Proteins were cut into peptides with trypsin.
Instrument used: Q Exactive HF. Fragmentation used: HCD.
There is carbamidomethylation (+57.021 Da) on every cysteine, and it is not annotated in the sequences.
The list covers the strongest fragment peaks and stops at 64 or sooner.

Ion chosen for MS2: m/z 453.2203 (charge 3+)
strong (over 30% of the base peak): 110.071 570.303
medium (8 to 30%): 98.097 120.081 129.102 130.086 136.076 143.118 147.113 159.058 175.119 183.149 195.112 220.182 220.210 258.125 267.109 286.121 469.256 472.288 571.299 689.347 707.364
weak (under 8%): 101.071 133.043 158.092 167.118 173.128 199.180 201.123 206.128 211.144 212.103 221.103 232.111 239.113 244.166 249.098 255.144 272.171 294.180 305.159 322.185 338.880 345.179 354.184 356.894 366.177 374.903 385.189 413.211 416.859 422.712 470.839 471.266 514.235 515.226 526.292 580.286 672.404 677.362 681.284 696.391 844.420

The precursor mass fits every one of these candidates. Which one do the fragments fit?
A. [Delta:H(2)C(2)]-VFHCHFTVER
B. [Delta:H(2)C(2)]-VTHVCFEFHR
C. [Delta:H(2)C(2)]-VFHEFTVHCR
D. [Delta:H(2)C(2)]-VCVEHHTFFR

D fits best. How many b and y ions match? 1 for A, 1 for B, 1 for C and 11 for D.

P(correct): 90%
Assignments: [(175.119, "y1"), (322.185, "y2"), (469.256, "y3"), (570.303, "y4"), (707.364, "y5"), (354.184, "y5²⁺"), (844.420, "y6"), (422.712, "y6²⁺"), (286.121, "b2"), (385.189, "b3"), (514.235, "b4"), (158.092, "y1-NH3"), (305.159, "y2-NH3"), (689.347, "y5-H2O"), (345.179, "y5-H2O²⁺"), (98.097, "a1"), (258.125, "a2"), (221.103, "int(HT-H2O)"), (239.113, "int(HT)"), (249.098, "int(EH-H2O)"), (267.109, "int(EH)"), (366.177, "int(VEH)"), (110.071, "immonium H"), (120.081, "immonium F"), (133.043, "immonium C(cam)")]